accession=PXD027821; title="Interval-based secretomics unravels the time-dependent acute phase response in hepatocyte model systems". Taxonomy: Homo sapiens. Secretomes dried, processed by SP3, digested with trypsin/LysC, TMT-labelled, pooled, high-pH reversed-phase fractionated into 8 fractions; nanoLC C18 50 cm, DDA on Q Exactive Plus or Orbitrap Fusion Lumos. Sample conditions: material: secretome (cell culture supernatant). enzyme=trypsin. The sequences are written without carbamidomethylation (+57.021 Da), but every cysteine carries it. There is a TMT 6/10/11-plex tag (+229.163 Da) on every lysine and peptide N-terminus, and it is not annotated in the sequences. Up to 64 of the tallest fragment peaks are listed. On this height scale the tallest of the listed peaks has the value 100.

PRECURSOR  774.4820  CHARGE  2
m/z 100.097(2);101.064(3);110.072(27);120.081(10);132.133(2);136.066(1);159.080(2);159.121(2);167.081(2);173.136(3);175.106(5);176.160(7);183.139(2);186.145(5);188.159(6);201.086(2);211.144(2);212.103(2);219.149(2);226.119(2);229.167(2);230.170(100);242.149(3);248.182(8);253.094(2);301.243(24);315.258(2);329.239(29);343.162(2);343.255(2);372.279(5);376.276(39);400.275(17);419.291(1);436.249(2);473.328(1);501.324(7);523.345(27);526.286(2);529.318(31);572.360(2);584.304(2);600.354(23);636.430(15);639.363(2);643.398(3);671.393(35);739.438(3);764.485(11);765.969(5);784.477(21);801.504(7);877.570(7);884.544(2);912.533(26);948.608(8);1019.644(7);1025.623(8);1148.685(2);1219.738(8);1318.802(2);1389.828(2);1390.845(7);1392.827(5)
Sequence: VAEAALQIFK (0.99)
Mods: only the fixed ones
Molecular formula: C67[13C]8H124N14[15N]2O18
Calculated monoisotopic mass: 1546.9489 Da
Explained intensity: 78%
Bond coverage: 9 of 9
From protein: Sister chromatid cohesion protein PDS5 homolog B (PDS5B, Q9NTI5)
Protein's organism: Homo sapiens
Order taken from the database: none
Ions assigned:
m/z 100.097(2) <?>;101.064(3) <?>;110.072(27) <?>;120.081(10) <imm F>;132.133(2) <?>;136.066(1) <?>;159.080(2) <?>;159.121(2) <?>;167.081(2) <?>;173.136(3) <?>;175.106(5) <?>;176.160(7) <?>;183.139(2) <?>;186.145(5) <?>;188.159(6) <?>;201.086(2) <internal-AE>;211.144(2) <?>;212.103(2) <?>;219.149(2) <?>;226.119(2) <?>;229.167(2) <?>;230.170(100) <whole tag>;242.149(3) <internal-LQ>;248.182(8) <?>;253.094(2) <?>;301.243(24) <a1+>;315.258(2) <?>;329.239(29) <b1+>;343.162(2) <internal-AEAA>;343.255(2) <?>;372.279(5) <a2+>;376.276(39) <y1+>;400.275(17) <b2+>;419.291(1) <?>;436.249(2) <?>;473.328(1) <?>;501.324(7) <a3+>;523.345(27) <y2+>;526.286(2) <?>;529.318(31) <b3+>;572.360(2) <a4+>;584.304(2) <?>;600.354(23) <b4+>;636.430(15) <y3+>;639.363(2) <?>;643.398(3) <a5+>;671.393(35) <b5+>;739.438(3) <?>;764.485(11) <y4+>;765.969(5) <precursor-NH3++>;784.477(21) <b6+>;801.504(7) <?>;877.570(7) <y5+>;884.544(2) <a7+>;912.533(26) <b7+>;948.608(8) <y6+>;1019.644(7) <y7+>;1025.623(8) <b8+>;1148.685(2) <y8+>;1219.738(8) <?>;1318.802(2) <?>;1389.828(2) <?>;1390.845(7) <?>;1392.827(5) <?>